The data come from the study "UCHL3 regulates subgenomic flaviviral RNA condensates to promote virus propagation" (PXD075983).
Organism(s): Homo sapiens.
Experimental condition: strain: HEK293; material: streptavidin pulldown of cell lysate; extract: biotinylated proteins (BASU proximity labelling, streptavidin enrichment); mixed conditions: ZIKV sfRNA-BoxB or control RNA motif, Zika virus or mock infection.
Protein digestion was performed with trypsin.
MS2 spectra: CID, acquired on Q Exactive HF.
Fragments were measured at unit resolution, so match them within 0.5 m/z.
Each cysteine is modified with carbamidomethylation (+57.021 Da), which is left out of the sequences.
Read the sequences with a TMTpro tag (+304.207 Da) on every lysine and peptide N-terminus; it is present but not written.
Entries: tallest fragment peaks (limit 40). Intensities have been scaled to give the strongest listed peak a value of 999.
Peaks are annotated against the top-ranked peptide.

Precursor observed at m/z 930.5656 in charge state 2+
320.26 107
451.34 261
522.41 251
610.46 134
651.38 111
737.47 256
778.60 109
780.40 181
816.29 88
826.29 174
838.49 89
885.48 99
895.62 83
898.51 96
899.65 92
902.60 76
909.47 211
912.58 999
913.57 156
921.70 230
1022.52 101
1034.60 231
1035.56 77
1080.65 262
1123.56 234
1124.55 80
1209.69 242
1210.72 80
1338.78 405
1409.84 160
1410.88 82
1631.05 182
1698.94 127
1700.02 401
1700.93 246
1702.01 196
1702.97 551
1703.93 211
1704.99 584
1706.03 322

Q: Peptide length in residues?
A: 8 residues in total.

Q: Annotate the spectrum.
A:
* 451.34 = y1
* 522.41 = y2
* 651.38 = y3
* 737.47 = b1
* 780.40 = y4
* 838.49 = b2
* 909.47 = y5
* 921.70 = precursor-H2O^2
* 1022.52 = y6
* 1080.65 = b4
* 1123.56 = y7
* 1124.55 = y7+i
* 1209.69 = b5
* 1210.72 = b5+i
* 1338.78 = b6
* 1409.84 = b7
* 1410.88 = b7+i

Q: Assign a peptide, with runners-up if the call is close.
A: KTLEEEAK
Confidence in the match: secure, 99%
Other contenders: -

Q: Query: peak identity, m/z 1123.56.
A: m/z 1123.56 corresponds to y7, i.e. the last 7 residues (TLEEEAK), charge 1+.

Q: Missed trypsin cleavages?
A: 1: after K1.

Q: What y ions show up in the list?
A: y1, y2, y3, y4, y5, y6 and y7.

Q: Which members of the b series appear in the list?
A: b1, b2, b4, b5, b6 and b7.